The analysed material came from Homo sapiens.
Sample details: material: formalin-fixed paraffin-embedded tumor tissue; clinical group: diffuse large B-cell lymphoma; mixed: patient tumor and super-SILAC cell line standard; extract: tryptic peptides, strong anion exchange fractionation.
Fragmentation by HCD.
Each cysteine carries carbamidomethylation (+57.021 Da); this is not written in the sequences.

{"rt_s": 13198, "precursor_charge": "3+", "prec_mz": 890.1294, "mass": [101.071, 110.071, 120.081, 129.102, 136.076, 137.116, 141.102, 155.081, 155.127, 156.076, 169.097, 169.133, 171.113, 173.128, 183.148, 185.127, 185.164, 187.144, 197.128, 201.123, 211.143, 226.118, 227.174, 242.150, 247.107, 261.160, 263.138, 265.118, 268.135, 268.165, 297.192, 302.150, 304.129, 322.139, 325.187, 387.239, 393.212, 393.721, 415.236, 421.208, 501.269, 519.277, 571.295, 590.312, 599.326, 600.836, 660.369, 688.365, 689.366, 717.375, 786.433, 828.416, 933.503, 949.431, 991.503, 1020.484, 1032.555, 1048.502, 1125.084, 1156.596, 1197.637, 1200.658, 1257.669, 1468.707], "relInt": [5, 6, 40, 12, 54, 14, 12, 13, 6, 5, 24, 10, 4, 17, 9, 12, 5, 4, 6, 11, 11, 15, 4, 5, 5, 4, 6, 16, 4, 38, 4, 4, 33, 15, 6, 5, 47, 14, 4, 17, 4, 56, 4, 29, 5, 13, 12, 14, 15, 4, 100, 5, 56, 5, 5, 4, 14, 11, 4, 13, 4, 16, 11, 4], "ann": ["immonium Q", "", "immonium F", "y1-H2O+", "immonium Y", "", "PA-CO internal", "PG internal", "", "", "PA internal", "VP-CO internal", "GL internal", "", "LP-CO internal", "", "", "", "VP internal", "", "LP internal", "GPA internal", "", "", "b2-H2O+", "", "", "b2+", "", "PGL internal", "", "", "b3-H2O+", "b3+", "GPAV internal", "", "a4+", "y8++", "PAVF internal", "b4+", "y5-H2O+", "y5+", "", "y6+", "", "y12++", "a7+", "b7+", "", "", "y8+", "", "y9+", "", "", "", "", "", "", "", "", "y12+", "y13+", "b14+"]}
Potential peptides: {"YTGVPGLPSTFQYGPAVFPVAPTSSK": "90%"}
PTMs: none | Elemental formula: C126H186N28O36 | Mass error: +3.0 ppm | Matched intensity: 78% | Bond coverage: 10 of 25 | Protein: Ubiquitin-associated protein 2-like (UBAP2L, Q14157) | Location: 914-939 | Order taken from the database: Y1-T2, P5-L7, P8-Y13, P15-V17, P19-V20, P22-K26